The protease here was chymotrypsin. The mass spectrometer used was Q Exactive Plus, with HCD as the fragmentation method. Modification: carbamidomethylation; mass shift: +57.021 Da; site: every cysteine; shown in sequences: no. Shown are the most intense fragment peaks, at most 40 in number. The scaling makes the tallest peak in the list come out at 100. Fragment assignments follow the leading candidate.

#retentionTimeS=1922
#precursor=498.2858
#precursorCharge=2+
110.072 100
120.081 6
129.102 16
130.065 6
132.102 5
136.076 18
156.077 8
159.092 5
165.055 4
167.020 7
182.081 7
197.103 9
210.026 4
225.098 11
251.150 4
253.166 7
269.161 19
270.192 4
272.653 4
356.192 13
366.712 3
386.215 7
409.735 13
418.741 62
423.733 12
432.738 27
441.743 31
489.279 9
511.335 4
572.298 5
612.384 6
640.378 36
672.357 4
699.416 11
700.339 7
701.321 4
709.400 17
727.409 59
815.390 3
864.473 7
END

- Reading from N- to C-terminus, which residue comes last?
  L/I = leucine or isoleucine.

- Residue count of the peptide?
  Its length is 8 residues.

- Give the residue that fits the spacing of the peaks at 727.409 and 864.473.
  Here the gap is 137.064, a match for histidine (H) with its residue mass of 137.059.

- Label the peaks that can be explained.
  m/z 132.10: y1
m/z 269.16: y2
m/z 356.19: y3
m/z 441.74: y7^2
m/z 270.19: b2
m/z 511.34: b4
m/z 640.38: b5
m/z 727.41: b6
m/z 864.47: b7
m/z 432.74: b7^2
m/z 251.15: y2-H2O
m/z 253.17: b2-NH3
m/z 709.40: b6-H2O
m/z 423.73: b7-H2O^2
m/z 612.38: a5
m/z 699.42: a6
m/z 489.28: precursor-H2O^2
m/z 197.10: int. SH-CO
m/z 225.10: int. SH
m/z 110.07: imm(H)

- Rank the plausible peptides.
  IRQLESHL
Assignment confidence: 99%

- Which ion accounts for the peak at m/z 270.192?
  m/z 270.192 is identified as b2, representing the first 2 residues (IR), charge 1+.

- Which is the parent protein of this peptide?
  Peroxisomal membrane protein 11B (PEX11B, O96011), residues 45 to 52.

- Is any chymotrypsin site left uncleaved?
  1, after L4.